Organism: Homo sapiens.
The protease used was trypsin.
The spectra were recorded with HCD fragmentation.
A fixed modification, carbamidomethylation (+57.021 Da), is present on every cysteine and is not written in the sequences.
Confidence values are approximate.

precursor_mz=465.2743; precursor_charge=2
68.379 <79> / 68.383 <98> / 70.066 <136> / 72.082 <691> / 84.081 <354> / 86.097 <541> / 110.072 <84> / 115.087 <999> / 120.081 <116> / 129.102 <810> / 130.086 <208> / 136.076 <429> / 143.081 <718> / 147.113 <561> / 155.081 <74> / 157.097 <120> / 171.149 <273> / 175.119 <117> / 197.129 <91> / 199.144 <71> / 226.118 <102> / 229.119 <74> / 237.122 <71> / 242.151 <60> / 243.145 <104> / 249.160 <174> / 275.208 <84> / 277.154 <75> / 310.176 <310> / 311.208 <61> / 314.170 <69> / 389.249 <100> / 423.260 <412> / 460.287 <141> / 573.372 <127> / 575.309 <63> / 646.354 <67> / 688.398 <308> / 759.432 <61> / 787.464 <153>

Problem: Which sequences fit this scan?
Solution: [Carbamyl]-VVDLANKK [very strong, 99%]

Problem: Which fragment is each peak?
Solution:
147.113  y(1)
275.208  y(2)
389.249  y(3)
460.287  y(4)
573.372  y(5)
688.398  y(6)
787.464  y(7)
143.081  b(1)
242.151  b(2)
129.102  y(1)-H2O
130.086  y(1)-NH3
115.087  a(1)
229.119  internal-DL
243.145  internal-NK
72.082  immonium V
84.081  immonium K-NH3
86.097  immonium L/I

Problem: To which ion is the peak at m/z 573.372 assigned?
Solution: m/z 573.372, ion y(5), the last 5 residues (LANKK), charge 1+.